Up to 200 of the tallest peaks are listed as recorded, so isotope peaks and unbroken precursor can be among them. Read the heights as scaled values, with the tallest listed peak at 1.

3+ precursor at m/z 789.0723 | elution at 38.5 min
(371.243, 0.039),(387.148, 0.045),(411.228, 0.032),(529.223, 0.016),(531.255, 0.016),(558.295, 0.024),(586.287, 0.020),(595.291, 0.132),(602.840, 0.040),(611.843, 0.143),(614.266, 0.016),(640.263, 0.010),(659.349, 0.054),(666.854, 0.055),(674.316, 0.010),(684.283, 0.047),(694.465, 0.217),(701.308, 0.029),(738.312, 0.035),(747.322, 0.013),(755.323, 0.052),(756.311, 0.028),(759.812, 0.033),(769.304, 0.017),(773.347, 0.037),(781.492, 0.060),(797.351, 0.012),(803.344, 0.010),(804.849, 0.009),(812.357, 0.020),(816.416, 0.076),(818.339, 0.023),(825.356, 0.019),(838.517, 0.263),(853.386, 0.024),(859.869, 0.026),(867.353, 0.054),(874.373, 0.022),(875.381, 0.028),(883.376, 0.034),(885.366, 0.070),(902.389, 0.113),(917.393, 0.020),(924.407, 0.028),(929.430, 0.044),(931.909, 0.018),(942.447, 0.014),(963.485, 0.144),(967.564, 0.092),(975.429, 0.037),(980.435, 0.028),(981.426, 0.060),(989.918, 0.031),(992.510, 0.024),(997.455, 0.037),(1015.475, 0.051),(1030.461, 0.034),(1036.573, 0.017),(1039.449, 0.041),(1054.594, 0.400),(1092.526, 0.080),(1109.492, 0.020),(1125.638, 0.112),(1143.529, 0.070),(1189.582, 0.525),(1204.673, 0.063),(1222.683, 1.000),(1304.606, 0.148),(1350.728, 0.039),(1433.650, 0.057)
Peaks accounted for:
y3 371.24
y12-H2O 2+ 602.84
y12 2+ 611.84
y6 694.47
b8-H2O 755.32
b8-NH3 756.31
b8 773.35
y7 781.49
y8 838.52
b9-NH3 885.37
b9 902.39
y9 967.56
b10-H2O 997.46
b10 1015.48
y10-H2O 1036.57
y10 1054.59
y11 1125.64
b11 1143.53
y12-H2O 1204.67
y12 1222.68
y13 1350.73
Leading candidate: SNQGSDLAELQPASEGSPLLVPR (confident)
Modified residues: none
Formula: C100H165N29O37
Precursor error: +1.2 ppm
Intensity explained: 56%
Backbone bonds with an ion: 11 of 22
Measured neutral mass: 2364.195 Da
Residues the ladder does not order: S1-A8, P18-L20, V21-R23

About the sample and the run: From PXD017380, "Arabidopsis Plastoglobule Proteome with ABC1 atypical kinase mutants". This sample is of Arabidopsis thaliana origin. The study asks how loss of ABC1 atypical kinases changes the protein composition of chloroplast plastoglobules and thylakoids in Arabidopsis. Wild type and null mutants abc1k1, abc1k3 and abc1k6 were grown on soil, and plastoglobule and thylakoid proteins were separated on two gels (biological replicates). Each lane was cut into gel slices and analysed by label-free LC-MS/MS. Sample details: strain: Col-0; time: 2.5 weeks growth; medium: soil, 16 hour photoperiod. The enzyme used for digestion was trypsin. Run on Q Exactive.